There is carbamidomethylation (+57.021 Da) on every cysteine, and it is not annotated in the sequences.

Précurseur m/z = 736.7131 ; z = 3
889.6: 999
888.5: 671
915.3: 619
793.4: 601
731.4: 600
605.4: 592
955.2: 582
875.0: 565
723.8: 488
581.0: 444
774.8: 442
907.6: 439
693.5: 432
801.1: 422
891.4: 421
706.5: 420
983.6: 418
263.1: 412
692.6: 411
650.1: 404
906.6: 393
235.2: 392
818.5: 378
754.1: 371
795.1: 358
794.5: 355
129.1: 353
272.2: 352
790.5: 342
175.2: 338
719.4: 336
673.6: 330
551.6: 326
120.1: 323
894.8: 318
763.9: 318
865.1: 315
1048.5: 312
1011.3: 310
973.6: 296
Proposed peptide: DFVGTGVKLENAALTSGSGASAR [probable, 90%]
Modifications: none
Calculated mass: 2207.1182 Da
Precursor mass error: -0.3 ppm
Share of listed intensity explained: 24%
Organism: Toxoplasma gondii
Precursor neutral mass: 2207.117 Da
Peaks accounted for:
120.1,immonium F
175.2,y1+
235.2,a2+
263.1,b2+
581.0,b11++
605.4,y7+
793.4,y9+
794.5,y9+ iso1
906.6,y10+
1048.5,y12+

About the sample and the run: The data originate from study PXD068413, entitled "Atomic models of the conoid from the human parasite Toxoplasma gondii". Taxonomy: Toxoplasma gondii. Digest: trypsin. Analysis was carried out on Orbitrap Eclipse. Expect fragment mass errors of up to 0.5 m/z.